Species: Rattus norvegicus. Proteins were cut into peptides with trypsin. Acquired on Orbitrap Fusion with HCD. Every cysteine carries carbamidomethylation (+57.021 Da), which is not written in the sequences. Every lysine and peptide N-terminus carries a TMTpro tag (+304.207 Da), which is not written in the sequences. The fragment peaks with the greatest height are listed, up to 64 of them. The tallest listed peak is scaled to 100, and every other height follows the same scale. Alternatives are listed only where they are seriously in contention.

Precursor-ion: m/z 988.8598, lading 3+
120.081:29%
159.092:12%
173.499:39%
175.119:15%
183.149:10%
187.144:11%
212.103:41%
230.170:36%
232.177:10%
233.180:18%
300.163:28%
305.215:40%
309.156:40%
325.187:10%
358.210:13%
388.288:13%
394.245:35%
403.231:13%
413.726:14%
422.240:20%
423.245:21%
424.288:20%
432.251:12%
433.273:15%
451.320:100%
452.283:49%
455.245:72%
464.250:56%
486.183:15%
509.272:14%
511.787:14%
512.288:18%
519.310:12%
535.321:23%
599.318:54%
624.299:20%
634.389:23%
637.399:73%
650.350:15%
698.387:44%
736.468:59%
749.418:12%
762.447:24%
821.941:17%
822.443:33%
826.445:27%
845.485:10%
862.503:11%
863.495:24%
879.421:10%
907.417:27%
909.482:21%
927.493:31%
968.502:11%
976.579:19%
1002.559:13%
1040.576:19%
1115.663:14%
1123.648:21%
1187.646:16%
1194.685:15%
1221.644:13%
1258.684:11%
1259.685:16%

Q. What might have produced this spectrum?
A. FM(ox)VQTIFAPPNISDM(ox)EAVWK
How sure: 0.90

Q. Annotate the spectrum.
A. 120.081 F immonium, 159.092 W immonium, 305.215 tag ion, 309.156 internal PPN, 325.187 internal PNI, 422.240 internal PPNI, 424.288 a1, 451.320 y1, 452.283 b1, 509.272 internal PPNIS, 535.321 b2-CH4SO, 599.318 b2, 624.299 internal PPNISD, 634.389 b3-CH4SO, 637.399 y2, 698.387 b3, 736.468 y3, 762.447 b4-CH4SO, 826.445 b4, 863.495 b5-CH4SO, 909.482 b5-H2O, 927.493 b5, 976.579 b6-CH4SO, 1040.576 b6, 1123.648 b7-CH4SO, 1187.646 b7, 1194.685 b8-CH4SO, 1221.644 y8-CH4SO, 1258.684 b8, 1259.685 b8 13C

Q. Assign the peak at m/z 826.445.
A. The m/z 826.445 peak is b4, meaning the first 4 residues (FMVQ), charge 1+.